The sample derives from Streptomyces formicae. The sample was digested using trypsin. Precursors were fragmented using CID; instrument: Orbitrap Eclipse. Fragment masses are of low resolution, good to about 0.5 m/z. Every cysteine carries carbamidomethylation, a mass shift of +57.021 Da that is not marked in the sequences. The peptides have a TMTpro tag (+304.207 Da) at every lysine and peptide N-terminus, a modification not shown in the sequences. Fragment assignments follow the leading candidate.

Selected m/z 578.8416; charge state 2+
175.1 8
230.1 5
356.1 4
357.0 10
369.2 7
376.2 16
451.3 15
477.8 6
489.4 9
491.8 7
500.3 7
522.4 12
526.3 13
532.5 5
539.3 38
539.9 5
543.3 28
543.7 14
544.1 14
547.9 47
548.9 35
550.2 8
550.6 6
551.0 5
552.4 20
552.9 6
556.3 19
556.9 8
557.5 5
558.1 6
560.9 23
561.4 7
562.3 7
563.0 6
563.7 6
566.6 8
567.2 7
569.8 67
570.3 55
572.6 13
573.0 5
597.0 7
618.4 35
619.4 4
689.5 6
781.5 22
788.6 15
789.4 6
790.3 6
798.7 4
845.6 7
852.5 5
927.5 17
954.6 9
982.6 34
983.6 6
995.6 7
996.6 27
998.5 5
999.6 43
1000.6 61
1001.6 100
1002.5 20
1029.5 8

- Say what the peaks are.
  175.1 (y1) | 369.2 (y3) | 539.3 (y5) | 781.5 (y7) | 376.2 (b1) | 489.4 (b2) | 618.4 (b3) | 689.5 (b4) | 788.6 (b5) | 845.6 (b6) | 982.6 (b7) | 451.3 (y4-NH3) | 522.4 (y5-NH3) | 954.6 (a7) | 569.8 (p-H2O²⁺) | 619.4 (b3 isotope) | 789.4 (b5 isotope) | 983.6 (b7 isotope)

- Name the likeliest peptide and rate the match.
  ALEAVGHR
Confidence: very high
Alternative assignments: none found

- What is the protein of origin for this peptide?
  Sugar phosphate isomerase/epimerase (J4032_13740, A0ABY3WPM4), residues 195 to 202; number of other genes with the same peptide: 1.

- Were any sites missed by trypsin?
  Count: 0.

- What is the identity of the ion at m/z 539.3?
  The ion observed at m/z 539.3 is y5. It represents the last 5 residues (AVGHR), charge 1+.

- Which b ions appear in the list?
  b1, b2, b3, b4, b5, b6 and b7.